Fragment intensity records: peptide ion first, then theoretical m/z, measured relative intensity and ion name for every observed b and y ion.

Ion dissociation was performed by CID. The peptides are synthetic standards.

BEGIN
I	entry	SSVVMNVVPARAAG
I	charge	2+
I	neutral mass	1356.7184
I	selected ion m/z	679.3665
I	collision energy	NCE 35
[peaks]
274.140 / 1 <b3>
373.208 / 3 <b4>
374.215 / 4 <y4>
445.252 / 2 <y5>
504.249 / 4 <b5>
542.305 / 79 <y6>
542.800 / 20 <y11++>
570.813 / 4 <b11++>
592.334 / 20 <y12++>
606.332 / 29 <b12++>
618.292 / 4 <b6>
641.373 / 100 <y7>
717.360 / 14 <b7>
740.441 / 7 <y8>
816.428 / 22 <b8>
854.484 / 11 <y9>
913.481 / 1 <b9>
984.518 / 2 <b10>
985.525 / 8 <y10>
1084.593 / 3 <y11>
1140.619 / 2 <b11>
1211.656 / 6 <b12>
END

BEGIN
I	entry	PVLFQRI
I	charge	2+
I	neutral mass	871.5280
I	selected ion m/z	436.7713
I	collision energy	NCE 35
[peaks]
132.102 / 1 <y1>
197.128 / 36 <b2>
288.203 / 3 <y2>
310.213 / 15 <b3>
338.711 / 2 <y5++>
371.224 / 12 <b6++>
416.262 / 10 <y3>
457.281 / 3 <b4>
563.330 / 40 <y4>
585.340 / 1 <b5>
676.414 / 100 <y5>
741.441 / 3 <b6>
775.482 / 6 <y6>
END

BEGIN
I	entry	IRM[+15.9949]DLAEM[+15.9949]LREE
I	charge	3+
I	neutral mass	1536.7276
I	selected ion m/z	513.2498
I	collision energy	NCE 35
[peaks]
148.060 / 6 <y1>
266.631 / 5 <b4++>
270.192 / 4 <b2>
273.648 / 2 <y4++>
277.103 / 13 <y2>
323.173 / 15 <b5++>
347.165 / 22 <y5++>
358.692 / 32 <b6++>
411.687 / 38 <y6++>
417.228 / 5 <b3>
423.213 / 41 <b7++>
433.204 / 51 <y3>
447.205 / 23 <y7++>
496.731 / 100 <b8++>
503.747 / 56 <y8++>
532.255 / 14 <b4>
546.288 / 48 <y4>
553.273 / 39 <b9++>
561.261 / 5 <y9++>
631.323 / 78 <b10++>
634.779 / 8 <y10++>
645.339 / 31 <b5>
693.324 / 46 <y5>
695.844 / 92 <b11++>
712.829 / 6 <y11++>
716.376 / 39 <b6>
822.366 / 28 <y6>
845.419 / 9 <b7>
893.403 / 9 <y7>
992.454 / 2 <b8>
END

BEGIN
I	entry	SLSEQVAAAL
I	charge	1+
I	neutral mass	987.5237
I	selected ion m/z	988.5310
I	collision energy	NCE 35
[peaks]
345.213 / 2 <y4>
444.282 / 2 <y5>
545.257 / 2 <b5>
572.340 / 1 <y6>
644.325 / 9 <b6>
715.362 / 13 <b7>
786.399 / 48 <b8>
788.415 / 2 <y8>
857.436 / 100 <b9>
END